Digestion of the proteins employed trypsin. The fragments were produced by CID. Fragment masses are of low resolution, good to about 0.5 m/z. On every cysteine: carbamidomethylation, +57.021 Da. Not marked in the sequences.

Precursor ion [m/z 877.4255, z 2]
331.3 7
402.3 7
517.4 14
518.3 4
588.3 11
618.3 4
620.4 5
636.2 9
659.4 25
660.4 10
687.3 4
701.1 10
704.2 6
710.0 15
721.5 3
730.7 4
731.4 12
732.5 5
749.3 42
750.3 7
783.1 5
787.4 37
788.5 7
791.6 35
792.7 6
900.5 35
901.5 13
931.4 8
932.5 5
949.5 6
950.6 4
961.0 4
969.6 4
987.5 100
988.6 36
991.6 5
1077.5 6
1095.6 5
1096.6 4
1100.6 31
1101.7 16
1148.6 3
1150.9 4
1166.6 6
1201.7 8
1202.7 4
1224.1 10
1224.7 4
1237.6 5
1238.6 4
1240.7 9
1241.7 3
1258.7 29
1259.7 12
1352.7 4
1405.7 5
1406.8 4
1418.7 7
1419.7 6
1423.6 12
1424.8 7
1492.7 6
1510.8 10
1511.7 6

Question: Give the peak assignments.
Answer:
| m/z | ion |
|---|---|
| 331.3 | y3 |
| 402.3 | y4 |
| 517.4 | y5 |
| 588.3 | y6 |
| 659.4 | y7 |
| 787.4 | y8 |
| 900.5 | y9 |
| 987.5 | y10 |
| 1100.6 | y11 |
| 1201.7 | y12 |
| 1258.7 | y13 |
| 1418.7 | y14 |
| 710.0 | y14^2 |
| 791.6 | y15^2 |
| 1095.6 | b10 |
| 1166.6 | b11 |
| 1237.6 | b12 |
| 1352.7 | b13 |
| 1423.6 | b14 |
| 1510.8 | b15 |
| 969.6 | y10-H2O |
| 1240.7 | y13-H2O |
| 701.1 | y14-H2O^2 |
| 636.2 | b6-H2O |
| 749.3 | b7-H2O |
| 949.5 | b9-H2O |
| 1077.5 | b10-H2O |
| 1148.6 | b11-H2O |
| 1405.7 | b14-H2O |
| 1492.7 | b15-H2O |
| 518.3 | y5 13C |
| 660.4 | y7 13C |
| 788.5 | y8 13C |
| 901.5 | y9 13C |
| 950.6 | b9-H2O 13C |
| 988.6 | y10 13C |
| 1096.6 | b10 13C |
| 1101.7 | y11 13C |
| 1202.7 | y12 13C |
| 1238.6 | b12 13C |
| 1259.7 | y13 13C |
| 1419.7 | y14 13C |
| 1424.8 | b14 13C |
| 1511.7 | b15 13C |

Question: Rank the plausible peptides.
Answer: ATYCGTLSLQAADASPK (prob. 0.99)

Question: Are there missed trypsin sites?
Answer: No, none.

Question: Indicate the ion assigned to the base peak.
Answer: That peak, m/z 987.5, is y10: the last 10 residues (SLQAADASPK), charge 1+.

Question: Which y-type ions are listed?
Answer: y3, y4, y5, y6, y7, y8, y9, y10, y11, y12, y13, y14 and y15.